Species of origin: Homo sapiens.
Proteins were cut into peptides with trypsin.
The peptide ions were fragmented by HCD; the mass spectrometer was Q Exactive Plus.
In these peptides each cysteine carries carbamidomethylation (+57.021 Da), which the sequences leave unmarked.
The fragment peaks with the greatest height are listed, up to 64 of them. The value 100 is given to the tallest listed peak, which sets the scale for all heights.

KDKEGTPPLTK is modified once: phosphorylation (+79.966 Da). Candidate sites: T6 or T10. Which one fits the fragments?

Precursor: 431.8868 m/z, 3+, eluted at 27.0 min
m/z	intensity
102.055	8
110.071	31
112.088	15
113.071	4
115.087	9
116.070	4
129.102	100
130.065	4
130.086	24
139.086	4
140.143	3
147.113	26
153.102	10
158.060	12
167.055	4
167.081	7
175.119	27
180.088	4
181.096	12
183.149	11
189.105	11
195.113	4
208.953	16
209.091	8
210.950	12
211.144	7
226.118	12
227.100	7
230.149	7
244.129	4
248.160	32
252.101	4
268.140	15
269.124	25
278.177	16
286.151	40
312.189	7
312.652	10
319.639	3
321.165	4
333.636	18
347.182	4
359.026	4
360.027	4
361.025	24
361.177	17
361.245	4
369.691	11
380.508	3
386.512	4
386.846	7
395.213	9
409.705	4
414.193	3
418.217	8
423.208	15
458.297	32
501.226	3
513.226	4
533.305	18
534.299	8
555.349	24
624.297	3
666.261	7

With the modification at T6, the peptide reads KDKEGT[Phospho]PPLTK. For y2+ at 248.160, y4+ at 458.297 and y5+ at 555.349, T6 gives a match and placement on T10 gives none.

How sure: 99%
Identified fragments:
- 147.113: y1+
- 248.160: y2+
- 361.245: y3+
- 458.297: y4+
- 555.349: y5+
- 278.177: y5++
- 244.129: b2+
- 129.102: y1-H2O+
- 130.086: y1-NH3+
- 230.149: y2-H2O+
- 116.070: y2-NH3++
- 226.118: b2-H2O+
- 227.100: b2-NH3+
- 321.165: b6-H3PO4++
- 369.691: b7-H3PO4++
- 418.217: b8-H3PO4++
- 312.189: internal-PLT
- 102.055: Imm-E